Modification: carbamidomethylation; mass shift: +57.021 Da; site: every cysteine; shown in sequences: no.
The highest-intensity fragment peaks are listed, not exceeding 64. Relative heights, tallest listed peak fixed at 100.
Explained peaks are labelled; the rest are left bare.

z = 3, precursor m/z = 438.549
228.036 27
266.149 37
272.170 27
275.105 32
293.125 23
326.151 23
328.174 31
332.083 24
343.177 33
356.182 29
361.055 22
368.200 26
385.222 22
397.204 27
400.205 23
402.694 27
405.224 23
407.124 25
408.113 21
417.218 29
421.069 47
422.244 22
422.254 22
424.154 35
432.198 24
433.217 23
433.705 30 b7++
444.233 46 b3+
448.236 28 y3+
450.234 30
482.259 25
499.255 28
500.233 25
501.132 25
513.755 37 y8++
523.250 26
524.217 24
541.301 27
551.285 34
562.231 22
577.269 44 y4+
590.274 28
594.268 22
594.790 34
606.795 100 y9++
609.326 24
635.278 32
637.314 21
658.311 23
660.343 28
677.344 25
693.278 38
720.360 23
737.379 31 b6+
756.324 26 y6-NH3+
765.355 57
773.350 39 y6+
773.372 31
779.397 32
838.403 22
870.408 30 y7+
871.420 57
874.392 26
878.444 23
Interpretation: TWRPN(-nh3)VELCR
Reliability: low
Measured neutral mass: 1312.625 Da

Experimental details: Sample details: organism: Macaca fascicularis; material: sperm. The proteins were cleaved with trypsin. Instrument: timsTOF Pro.